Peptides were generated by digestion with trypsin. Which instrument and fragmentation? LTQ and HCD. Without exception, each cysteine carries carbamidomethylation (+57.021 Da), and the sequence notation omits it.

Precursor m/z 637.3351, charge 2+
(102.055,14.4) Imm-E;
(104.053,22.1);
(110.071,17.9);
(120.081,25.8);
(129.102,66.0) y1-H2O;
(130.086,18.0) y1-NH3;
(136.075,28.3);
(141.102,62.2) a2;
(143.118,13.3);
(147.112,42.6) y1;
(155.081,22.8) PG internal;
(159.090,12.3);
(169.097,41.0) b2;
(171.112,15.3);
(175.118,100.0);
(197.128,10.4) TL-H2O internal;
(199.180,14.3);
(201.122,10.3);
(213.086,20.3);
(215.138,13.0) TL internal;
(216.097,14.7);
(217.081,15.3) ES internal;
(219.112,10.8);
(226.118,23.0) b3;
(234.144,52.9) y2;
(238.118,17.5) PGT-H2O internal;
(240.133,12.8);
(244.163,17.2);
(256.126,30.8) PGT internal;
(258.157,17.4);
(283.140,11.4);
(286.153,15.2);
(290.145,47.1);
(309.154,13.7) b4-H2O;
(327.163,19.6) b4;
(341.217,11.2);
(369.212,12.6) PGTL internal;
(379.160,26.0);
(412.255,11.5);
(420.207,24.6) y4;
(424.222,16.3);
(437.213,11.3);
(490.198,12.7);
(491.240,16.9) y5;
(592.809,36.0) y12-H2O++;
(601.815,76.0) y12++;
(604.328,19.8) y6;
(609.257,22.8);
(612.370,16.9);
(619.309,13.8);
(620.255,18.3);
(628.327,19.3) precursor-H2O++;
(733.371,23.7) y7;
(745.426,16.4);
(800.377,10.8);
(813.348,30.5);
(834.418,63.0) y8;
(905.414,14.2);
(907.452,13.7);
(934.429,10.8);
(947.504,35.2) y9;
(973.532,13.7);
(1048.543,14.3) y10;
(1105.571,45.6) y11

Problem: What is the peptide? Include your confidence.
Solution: APGTLTELAGESK (confidence 99%)

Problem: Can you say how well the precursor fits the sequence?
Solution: Since the calculated m/z is 637.3353, the error works out to -0.4 ppm.

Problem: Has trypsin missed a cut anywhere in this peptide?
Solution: Missed cleavages: none.